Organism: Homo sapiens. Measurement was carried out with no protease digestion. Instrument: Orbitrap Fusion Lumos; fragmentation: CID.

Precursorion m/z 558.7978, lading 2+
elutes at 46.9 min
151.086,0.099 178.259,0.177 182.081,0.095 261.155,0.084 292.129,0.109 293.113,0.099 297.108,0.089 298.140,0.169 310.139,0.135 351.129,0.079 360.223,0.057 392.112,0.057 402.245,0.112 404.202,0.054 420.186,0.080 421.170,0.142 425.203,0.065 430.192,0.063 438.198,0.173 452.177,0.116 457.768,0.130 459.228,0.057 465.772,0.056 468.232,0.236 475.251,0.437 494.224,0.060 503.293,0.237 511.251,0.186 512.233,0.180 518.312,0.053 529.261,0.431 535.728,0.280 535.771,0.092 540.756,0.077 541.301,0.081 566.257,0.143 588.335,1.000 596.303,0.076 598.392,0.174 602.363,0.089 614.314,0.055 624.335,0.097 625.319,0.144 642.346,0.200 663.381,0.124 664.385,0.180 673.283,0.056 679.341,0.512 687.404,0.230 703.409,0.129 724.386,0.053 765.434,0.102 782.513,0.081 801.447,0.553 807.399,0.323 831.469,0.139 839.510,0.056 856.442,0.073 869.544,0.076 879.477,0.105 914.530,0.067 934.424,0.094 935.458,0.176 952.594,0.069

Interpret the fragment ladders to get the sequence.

For precursor m/z 558.7978 and charge 2+: neutral mass 1115.581 Da.

Starting from water plus a proton (19.018), the y series reads from the C-terminus:
y2 261.155: +242.137 = possibly E + L/I, or K + N
y3 360.223: +99.068 = V
y4 475.251: +115.028 = D
y5 588.335: +113.084 = L/I
y6 687.404: +99.069 = V
y7 801.447: +114.043 = N
y8 914.530: +113.083 = L/I
From the last y ion to the whole peptide (MH+): 202.06 = possibly A + M, or C + V, or D + S

b ladder from the N-terminus, baseline proton = 1.007:
b? 430.192: +429.185 = an unresolved gap
b? 529.261: +99.069 = V
b? 642.346: +113.085 = L/I
b? 856.442: +214.096 = possibly D + V
Whole peptide (MH+, less water) minus the last b ion: 242.14 = possibly E + L/I, or K + N

Together the steps give (202.06 Da)LNVLDV(242.137 Da), with each open stretch written as its mass. Leu and Ile weigh the same, so both are written L.

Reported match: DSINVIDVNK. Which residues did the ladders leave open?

- DS: calculated 202.059, observed 202.06
- NK: calculated 242.138, observed 242.137
The whole peptide comes to 1115.582 Da, against 1115.581 measured.

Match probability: 0.99
Annotated peaks:
  261.16 y2
  298.14 b3-H2O
  360.22 y3
  430.19 b4
  457.77 y8++
  475.25 y4
  511.25 b5-H2O
  512.23 b5-NH3
  529.26 b5
  588.34 y5
  624.34 b6-H2O
  625.32 b6-NH3
  642.35 b6
  687.40 y6
  801.45 y7
  856.44 b8
  914.53 y8
Probably co-isolated: DEHALIQQY (2+, m/z 558.77): y1 182.08, y2 310.14, y3 438.20, b5 566.26, b6 679.34, b7 807.40, b8 935.46